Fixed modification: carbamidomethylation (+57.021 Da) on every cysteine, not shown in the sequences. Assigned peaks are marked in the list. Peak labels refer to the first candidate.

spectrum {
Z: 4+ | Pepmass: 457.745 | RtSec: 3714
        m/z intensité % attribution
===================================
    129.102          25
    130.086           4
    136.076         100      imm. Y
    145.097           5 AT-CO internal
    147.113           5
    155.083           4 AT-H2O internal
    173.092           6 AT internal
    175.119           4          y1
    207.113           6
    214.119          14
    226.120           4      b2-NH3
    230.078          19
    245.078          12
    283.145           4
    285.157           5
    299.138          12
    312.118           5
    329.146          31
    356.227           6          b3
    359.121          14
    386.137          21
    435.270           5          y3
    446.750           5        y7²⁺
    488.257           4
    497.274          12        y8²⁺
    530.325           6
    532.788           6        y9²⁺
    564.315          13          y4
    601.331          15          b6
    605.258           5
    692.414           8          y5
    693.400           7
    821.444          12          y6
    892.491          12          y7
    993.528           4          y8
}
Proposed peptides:
  NKLSSAYATAEKEFLR (99%)
Mods: none
Chemical formula: C81H130N22O26
Calculated mass: 1826.9527 Da
Bond coverage: 10 of 15
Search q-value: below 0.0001
Protein match: Probable nitronate monooxygenase (fabK, A0AAX1K2D7)
Location: 234-249
Species: Streptococcus mutans
Observed mass: 1826.951 Da

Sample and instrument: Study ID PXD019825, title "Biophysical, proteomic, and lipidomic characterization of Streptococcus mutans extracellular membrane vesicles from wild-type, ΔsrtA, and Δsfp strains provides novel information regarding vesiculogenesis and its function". This one is from Streptococcus mutans serotype C. Digested with trypsin. Data acquired on Q Exactive HF.